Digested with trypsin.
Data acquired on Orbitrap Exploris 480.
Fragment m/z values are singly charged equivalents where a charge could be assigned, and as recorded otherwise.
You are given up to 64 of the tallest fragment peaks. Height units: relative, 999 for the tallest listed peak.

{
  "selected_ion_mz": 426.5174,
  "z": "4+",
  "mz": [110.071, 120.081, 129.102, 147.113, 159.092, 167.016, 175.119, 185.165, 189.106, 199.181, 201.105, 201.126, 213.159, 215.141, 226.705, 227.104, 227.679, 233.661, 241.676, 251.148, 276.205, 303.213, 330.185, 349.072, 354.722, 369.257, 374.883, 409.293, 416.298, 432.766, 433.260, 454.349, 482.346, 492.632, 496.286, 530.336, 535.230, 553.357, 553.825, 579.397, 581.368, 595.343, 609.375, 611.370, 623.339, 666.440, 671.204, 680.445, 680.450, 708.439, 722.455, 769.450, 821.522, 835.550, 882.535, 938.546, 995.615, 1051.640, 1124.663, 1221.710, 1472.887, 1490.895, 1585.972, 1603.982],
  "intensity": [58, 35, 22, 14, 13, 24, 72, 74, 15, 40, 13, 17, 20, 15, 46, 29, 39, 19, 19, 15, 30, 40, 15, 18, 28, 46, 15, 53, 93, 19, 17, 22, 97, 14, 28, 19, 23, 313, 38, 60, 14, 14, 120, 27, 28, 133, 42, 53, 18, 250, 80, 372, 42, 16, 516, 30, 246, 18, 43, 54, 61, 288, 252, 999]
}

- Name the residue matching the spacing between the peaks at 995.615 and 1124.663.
  Taking the difference yields 129.048, in agreement with glutamate (E), residue mass 129.043.

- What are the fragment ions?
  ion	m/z
y1 +R	175.119
y2 +K	303.213
y3 +L	416.298
y4 +H	553.357
y5 +I	666.440
y6 +C	769.450
y7 +L	882.535
y8 +I	995.615
y9 +E	1124.663
y10 +P	1221.710
y12 +RL	1490.895
y13 +L	1603.982
b2 +VL	213.159
b3 +R	369.257
b4 +L	482.346
b4^2	241.676
b5 +P	579.397
b6 +E	708.439
b6^2	354.722
b7 +I	821.522
y7-NH3^2	433.260
y9-H2O^2	553.825
y12-H2O	1472.887
y13-H2O	1585.972
a2	185.165
a4	454.349
a6	680.445
internal PE	227.104
internal IH	251.148
internal ILC	330.185
internal RLPE	496.286
imm H	110.071

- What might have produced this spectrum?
  VLRLPEILCIHLKR
Probability correct: 99%